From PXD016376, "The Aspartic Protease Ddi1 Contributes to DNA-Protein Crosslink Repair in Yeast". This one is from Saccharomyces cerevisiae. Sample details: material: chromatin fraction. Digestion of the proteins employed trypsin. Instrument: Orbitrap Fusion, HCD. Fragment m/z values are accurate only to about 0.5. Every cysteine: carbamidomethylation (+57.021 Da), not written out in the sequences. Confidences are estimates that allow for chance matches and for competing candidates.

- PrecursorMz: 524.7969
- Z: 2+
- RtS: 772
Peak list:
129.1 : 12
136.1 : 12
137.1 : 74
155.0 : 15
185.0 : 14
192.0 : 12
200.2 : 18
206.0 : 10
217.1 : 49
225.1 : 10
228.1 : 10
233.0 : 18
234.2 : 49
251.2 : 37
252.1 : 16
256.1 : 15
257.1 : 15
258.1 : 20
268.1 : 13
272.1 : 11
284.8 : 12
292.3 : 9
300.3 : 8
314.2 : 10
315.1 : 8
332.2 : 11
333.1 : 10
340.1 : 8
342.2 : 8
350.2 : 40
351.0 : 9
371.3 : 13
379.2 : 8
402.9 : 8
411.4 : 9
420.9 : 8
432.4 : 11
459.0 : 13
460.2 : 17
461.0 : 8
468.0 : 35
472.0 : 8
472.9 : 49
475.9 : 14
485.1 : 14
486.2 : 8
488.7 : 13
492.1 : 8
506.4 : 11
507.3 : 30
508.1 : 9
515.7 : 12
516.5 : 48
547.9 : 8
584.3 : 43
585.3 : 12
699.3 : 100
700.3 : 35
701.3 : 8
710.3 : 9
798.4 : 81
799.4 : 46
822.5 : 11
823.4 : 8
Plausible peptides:
1) NK(+8)VDVNVSR(+10) | firm, 99%
Mods: a heavy SILAC label on K2 and a heavy SILAC label on R9 | Precursor error: +0.1 ppm | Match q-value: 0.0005 | Species: Saccharomyces cerevisiae
Fragment assignments:
- y6, 699.3
- y7, 798.4
- b2-NH3 or y4-H2O++, 234.2
- y7 isotope, 799.4
- y5, 584.3
- b3, 350.2
- b2, 251.2
- y6 isotope, 700.3
- y8++, 468.0
- y4, 485.1
- y1, 185.0
- y3, 371.3
- prec-H2O++, 515.7
- y5 isotope, 585.3
- b3-H2O, 332.2
- y2, 272.1
- b3 isotope, 351.0